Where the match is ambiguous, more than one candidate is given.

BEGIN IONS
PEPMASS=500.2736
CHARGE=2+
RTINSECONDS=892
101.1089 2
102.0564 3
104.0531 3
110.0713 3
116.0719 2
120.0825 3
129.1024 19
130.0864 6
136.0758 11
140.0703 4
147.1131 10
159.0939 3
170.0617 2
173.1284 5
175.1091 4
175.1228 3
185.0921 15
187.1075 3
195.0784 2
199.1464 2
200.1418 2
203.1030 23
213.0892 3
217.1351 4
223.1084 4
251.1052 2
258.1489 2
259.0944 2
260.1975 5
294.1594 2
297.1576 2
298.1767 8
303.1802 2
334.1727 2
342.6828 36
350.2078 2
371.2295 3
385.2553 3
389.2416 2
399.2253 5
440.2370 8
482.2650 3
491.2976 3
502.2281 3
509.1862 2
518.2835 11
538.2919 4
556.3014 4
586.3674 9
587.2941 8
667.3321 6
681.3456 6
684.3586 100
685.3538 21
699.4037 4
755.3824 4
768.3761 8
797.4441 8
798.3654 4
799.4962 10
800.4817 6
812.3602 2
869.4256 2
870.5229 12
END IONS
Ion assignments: 110.0713 is H immonium, 120.0825 is F immonium, 175.1091 is a2, 185.0921 is b2-18, 203.1030 is b2, 294.1594 is y4(2+), 298.1767 is b3-18, 303.1802 is y2, 334.1727 is y5-17(2+), 342.6828 is y5(2+), 399.2253 is y6(2+), 440.2370 is y3, 538.2919 is int PFHR, 667.3321 is y5-17, 684.3586 is y5, 797.4441 is y6
Best candidate: TTIPFHRQ
Confidence in the match: 0.99
Modifications: none
Molecular formula: C45H70N14O12
Mass error: +2.9 ppm
Matched intensity: 49%
Cleavages seen: 5 of 7
Protein: Biotin carboxylase (Celly_1266, F0RGR5)
Protein positions: 415-422
Neutral mass: 998.533 Da
Termini: one end was not made by the enzyme

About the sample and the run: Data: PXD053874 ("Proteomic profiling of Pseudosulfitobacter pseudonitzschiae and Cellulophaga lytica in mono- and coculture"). Species listed for the study: Cellulophaga lytica and Pseudosulfitobacter pseudonitzschiae. Sample details: material: cells from agar colonies; medium: RMAR agar (1.2% agar). Digested with trypsin. Fragmentation: HCD; instrument: Orbitrap Exploris 480.